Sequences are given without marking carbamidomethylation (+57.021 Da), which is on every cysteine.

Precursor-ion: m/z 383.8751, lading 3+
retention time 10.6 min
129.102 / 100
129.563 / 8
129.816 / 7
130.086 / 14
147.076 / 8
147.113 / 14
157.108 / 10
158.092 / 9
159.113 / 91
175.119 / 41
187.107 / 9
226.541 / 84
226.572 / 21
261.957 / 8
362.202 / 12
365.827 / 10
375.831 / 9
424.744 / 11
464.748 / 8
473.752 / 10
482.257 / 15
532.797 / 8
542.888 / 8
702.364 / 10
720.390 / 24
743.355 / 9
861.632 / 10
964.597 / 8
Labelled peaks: 147.113 y1 | 362.202 y4 | 720.390 y7 | 424.744 y8++ | 482.257 y9++ | 187.107 b2 | 129.102 y1-H2O | 130.086 y1-NH3 | 159.113 a2
Ranking:
- SVDKTEKTGGK | confident
Elemental formula: C47H84N14O19
Theoretical neutral mass: 1148.6037 Da
Precursor error: -0.2 ppm
Cleavages seen: 5 of 10
Source protein: Elongation factor 1-alpha (FOMPIDRAFT_1021956, S8EGQ5)
Residues: 438-448
Residues whose order the peaks leave open: S1-V2, T5-K7, T8-G10

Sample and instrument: Taxonomy: Fomitopsis pinicola. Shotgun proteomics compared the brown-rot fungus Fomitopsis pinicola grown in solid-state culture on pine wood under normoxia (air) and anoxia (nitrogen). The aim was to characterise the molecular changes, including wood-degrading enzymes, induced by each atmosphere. The proteins had been digested by trypsin. What were the spectra measured on? Orbitrap Exploris 480.